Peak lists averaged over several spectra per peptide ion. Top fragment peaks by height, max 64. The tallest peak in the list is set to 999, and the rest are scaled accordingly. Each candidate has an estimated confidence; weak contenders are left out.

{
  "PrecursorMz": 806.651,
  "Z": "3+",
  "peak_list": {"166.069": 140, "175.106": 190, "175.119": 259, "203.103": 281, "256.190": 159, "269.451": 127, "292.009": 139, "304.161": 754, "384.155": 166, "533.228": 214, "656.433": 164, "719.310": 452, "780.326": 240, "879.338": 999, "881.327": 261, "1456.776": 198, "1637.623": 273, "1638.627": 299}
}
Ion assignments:
175.119  y1 +R
304.161  y2 +E
533.228  y4 +ND
719.310  y5 +W
879.338  y6 +C[+57.0215]
1637.623  y13
203.103  b2 +TT
175.106  a2
1638.627  y13 isotope
Matches:
#1 TTN[+0.9840]YYHPESDC[+57.0215]GIC[+57.0215]WNDER (0.90)
Modifications: deamidation on N3, carbamidomethylation on C11 and carbamidomethylation on C14; Calculated mass: 2416.9325 Da; Order taken from the database: N3-H6, P7-I13, N16-D17

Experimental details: The sample under study is from Escherichia coli. MS/MS fragmentation: HCD.